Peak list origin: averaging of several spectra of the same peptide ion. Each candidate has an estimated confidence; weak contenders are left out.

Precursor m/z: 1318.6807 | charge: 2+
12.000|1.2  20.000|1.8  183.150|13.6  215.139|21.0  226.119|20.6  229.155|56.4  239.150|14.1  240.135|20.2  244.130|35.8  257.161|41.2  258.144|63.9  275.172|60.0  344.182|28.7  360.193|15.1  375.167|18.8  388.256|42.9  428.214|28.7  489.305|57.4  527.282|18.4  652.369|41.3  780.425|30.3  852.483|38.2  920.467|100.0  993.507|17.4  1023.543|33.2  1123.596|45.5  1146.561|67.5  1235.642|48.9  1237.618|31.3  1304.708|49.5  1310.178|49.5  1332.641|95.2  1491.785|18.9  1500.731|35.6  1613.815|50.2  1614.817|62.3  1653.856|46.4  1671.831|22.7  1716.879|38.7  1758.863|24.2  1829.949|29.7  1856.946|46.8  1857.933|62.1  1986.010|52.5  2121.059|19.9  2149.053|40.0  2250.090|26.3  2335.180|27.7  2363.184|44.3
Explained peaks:
215.14  int(TI)
226.12  int(GSV-18)
244.13  int(GSV)
257.16  y2-18
258.14  y2-17
275.17  y2
388.26  y3
489.31  y4
652.37  y5
780.43  y6
920.47  b7
1023.54  y9
1146.56  b9
1304.71  y12
1310.18  p-17^2
1332.64  b10
1500.73  b12
1613.82  b13
1614.82  b13 isotope
1716.88  y15
1856.95  b16
1857.93  b16 isotope
Possible sequences: {"IYDQMLRPEWPALGSVQYTIQK": "99%"}
Modified residues: none
Molecular formula: C121H186N30O34S
Theoretical neutral mass: 2635.3468 Da
Share of listed intensity explained: 60%
Bond coverage: 10 of 21
From protein: Tail-specific protease (prc, P23865)
Protein's organism: Escherichia coli
Order taken from the database: I1-R7, P8-E9, P11-A12, G14-V16, Q21-K22

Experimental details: Biological source: Escherichia coli. The fragmentation method was HCD.